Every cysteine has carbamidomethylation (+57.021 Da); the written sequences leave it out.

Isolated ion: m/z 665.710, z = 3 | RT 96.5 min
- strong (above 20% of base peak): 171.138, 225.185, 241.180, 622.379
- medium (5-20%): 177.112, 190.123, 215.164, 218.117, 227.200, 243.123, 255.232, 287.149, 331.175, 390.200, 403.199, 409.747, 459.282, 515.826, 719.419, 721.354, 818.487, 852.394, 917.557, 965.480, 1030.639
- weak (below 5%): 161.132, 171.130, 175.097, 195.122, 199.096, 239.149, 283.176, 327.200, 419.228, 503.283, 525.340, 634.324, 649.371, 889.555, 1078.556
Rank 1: SPPRPAIVVLLMSMINEK [0.99]
Mods: none; Formula: C89H155N23O24S2; Monoisotopic mass: 1994.1057 Da; Matched intensity: 22%; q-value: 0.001; Observed mass: 1994.108 Da; Stretches of unproven order: S1-I7, N16-K18
Fragment annotation: y3 = 390.20, b8^2+ = 409.75, b9^2+ = 459.28, y4 = 503.28, b10^2+ = 515.83, y5 = 634.32, b7 = 719.42, y6 = 721.35, b8 = 818.49, y7 = 852.39, b9 = 917.56, y8 = 965.48, b10 = 1030.64, y9 = 1078.56

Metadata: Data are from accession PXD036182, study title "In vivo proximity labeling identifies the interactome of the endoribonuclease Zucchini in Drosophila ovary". Origin (species): Drosophila melanogaster. The sample: material: ovary; genotype: transgenic Zucchini-TurboID; treatment: bait: Zucchini-TurboID; extract: streptavidin-enriched biotinylated peptides. The digestion used trypsin. The instrument in this experiment was Orbitrap Eclipse; ions were fragmented by HCD.